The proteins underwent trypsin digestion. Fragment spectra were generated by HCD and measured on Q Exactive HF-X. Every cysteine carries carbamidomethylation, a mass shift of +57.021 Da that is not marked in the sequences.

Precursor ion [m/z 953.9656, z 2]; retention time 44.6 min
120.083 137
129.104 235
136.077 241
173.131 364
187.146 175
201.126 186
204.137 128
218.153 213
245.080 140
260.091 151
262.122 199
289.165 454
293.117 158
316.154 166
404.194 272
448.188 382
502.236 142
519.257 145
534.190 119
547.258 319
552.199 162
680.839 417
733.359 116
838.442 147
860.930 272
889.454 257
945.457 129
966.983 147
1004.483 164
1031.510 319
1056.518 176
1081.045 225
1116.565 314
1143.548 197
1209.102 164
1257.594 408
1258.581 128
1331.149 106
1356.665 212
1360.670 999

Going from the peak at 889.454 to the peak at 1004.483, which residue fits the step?
The observed gap, 115.029, agrees with the residue mass of aspartate (D), 115.027.

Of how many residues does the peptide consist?
Residues: 17.

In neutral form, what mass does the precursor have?
1905.917 Da, the result of (m/z minus 1.00728) times 2.

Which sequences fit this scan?
- ADFNVPMKDGVITN(+0.98)DNR (high, 98%)

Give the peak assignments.
289.17 y2+ | 404.19 y3+ | 733.36 y6+ | 889.45 y8+ | 1004.48 y9+ | 1360.67 y12+ | 680.84 y12++ | 860.93 y15++ | 448.19 b4+ | 547.26 b5+ | 945.46 precursor-NH3++ | 262.12 internal FN | 120.08 Imm-F

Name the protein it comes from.
Phosphoglycerate kinase (pgk, A0A5F0N648, Carnobacterium divergens), residues 20 to 36 (not unique: other genes encoding it, 1).